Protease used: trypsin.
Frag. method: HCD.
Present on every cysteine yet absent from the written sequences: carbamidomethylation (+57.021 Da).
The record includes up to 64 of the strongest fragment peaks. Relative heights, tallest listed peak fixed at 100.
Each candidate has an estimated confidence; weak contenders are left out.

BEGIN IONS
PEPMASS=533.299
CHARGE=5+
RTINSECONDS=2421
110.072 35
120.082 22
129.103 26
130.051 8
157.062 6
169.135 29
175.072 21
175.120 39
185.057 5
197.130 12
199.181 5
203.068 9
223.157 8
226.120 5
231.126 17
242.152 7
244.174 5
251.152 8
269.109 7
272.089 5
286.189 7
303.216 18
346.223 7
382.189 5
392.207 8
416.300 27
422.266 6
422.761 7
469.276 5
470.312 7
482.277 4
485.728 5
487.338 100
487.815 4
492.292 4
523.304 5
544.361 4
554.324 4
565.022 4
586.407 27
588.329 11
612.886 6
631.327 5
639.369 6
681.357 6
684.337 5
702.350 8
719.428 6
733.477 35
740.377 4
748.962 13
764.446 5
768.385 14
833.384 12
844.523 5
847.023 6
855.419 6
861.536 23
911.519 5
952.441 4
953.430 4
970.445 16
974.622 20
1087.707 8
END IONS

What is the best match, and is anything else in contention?
DSSGNKIMHPVSGKHILQFVAIKR
Estimated probability: 99%

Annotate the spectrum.
mz,ion
110.072,imm H
120.082,imm F
169.135,int PV-CO
175.072,a2+
175.120,y1+
185.057,b2-H2O+
197.130,int PV
203.068,b2+
223.157,int HI-CO
242.152,int LQ
244.174,y4++
251.152,int HI
269.109,int MH
272.089,b3-H2O+
286.189,y2-NH3+
303.216,y2+
416.300,y3+
422.761,y7-NH3++
470.312,y4-NH3+
485.728,b9++
487.338,y4+
487.815,y8++
492.292,int HILQ
544.361,y9++
565.022,y15+++
586.407,y5+
612.886,y10++
684.337,b7-H2O+
702.350,b7+
733.477,y6+
748.962,y13++
833.384,b8+
847.023,y15++
861.536,y7+
952.441,b9-H2O+
953.430,b9-NH3+
970.445,b9+
974.622,y8+
1087.707,y9+

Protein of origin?
ADP-ribose pyrophosphatase, mitochondrial (NUDT9, Q9BW91), residues 181 to 204.

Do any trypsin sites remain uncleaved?
3; cleavage was missed after K6, K14 and K23.

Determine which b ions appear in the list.
b2, b7, b8 and b9.

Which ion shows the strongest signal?
The identity of the m/z 487.338 peak is y4+: the last 4 residues (AIKR), charge 1+.